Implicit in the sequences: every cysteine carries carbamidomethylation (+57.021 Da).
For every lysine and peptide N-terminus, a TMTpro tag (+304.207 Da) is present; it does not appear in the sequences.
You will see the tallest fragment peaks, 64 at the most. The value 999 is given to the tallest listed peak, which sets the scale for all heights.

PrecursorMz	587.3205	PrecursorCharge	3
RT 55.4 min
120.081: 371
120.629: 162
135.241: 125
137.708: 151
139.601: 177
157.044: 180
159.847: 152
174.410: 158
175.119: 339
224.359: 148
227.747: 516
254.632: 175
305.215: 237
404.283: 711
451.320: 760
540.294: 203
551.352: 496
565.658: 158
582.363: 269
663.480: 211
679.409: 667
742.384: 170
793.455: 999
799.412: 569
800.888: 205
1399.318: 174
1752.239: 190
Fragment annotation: 120.081 imm F; 305.215 intact tag; 404.283 b1+; 451.320 y1+; 551.352 b2+; 582.363 y2+; 679.409 b3+; 742.384 y3+; 793.455 b4+; 799.412 y4+
Interpretation: VFQNPAGCMK
ID confidence: 0.99
Modified residues: only the fixed ones
Matched intensity: 61%
Protein: ADP-ribosylation factor-binding protein GGA2 (GGA2, Q9UJY4)
Organism: Homo sapiens
Neutral mass: 1758.940 Da

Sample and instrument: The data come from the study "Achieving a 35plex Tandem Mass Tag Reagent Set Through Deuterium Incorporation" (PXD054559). The sample comes from Homo sapiens. For digestion, trypsin was used. How were the ions fragmented? By HCD.